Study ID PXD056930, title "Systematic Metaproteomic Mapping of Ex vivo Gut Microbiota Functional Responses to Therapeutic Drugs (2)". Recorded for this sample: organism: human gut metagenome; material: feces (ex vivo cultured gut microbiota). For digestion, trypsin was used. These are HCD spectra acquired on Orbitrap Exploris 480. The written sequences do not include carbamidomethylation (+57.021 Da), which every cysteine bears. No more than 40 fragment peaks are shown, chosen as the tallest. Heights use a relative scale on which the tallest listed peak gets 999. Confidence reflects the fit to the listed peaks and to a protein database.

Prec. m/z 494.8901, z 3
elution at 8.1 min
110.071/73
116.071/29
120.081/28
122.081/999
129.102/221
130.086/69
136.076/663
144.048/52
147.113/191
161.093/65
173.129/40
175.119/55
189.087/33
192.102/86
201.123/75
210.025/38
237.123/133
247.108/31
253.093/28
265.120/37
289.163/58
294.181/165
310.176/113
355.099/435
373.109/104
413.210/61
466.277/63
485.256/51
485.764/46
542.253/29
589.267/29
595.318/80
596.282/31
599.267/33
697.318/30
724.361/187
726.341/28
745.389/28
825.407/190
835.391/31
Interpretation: TSPDGAVEHQGDNR, probability 90%
Modified residues: none | Elemental formula: C58H91N21O25 | Calculated mass: 1481.6495 Da | Observed mass: 1481.648 Da | Residues the ladder does not order: T1-S2, D4-H9, Q10-D12
Ions assigned:
| m/z | ion |
|---|---|
| 110.07 | immonium H |
| 161.09 | a2+ |
| 175.12 | y1+ |
| 189.09 | b2+ |
| 289.16 | y2+ |
| 589.27 | y5+ |
| 599.27 | y11++ |